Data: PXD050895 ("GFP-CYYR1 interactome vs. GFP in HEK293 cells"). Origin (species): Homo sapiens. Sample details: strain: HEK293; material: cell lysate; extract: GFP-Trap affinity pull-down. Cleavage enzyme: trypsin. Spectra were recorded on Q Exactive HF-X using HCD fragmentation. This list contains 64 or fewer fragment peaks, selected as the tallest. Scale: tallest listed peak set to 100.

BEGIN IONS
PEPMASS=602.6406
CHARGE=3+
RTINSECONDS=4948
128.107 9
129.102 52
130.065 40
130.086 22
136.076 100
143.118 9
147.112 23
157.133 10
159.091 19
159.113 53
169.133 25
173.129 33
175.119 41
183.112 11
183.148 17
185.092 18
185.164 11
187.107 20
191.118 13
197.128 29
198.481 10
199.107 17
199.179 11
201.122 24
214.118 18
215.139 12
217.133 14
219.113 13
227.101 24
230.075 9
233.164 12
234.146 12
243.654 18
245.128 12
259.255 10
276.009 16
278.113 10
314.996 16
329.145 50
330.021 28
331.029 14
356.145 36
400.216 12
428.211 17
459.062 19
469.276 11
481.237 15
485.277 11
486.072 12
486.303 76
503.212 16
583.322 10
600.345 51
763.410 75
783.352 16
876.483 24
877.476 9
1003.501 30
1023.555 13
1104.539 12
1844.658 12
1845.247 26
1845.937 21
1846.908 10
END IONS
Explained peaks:
* 136.076 = imm. Y
* 175.119 = y1
* 214.118 = b2
* 243.654 = y4++
* 329.145 = b3
* 356.145 = internal-PEE
* 400.216 = a4
* 428.211 = b4
* 469.276 = y4-NH3
* 486.303 = y4
* 503.212 = internal-PEEF
* 583.322 = y5-NH3
* 600.345 = y5
* 763.410 = y6
* 783.352 = b7
* 876.483 = y7
* 1023.555 = y8
Candidate: VNDVPEEFLYNPLTR - 99%
Mods: none
Elemental formula: C82H124N20O26
Theoretical neutral mass: 1804.8996 Da
Precursor mass error: +0.2 ppm
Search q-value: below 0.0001
Taxon: Homo sapiens
Residues the ladder does not order: V1-N2, P5-E7, P12-T14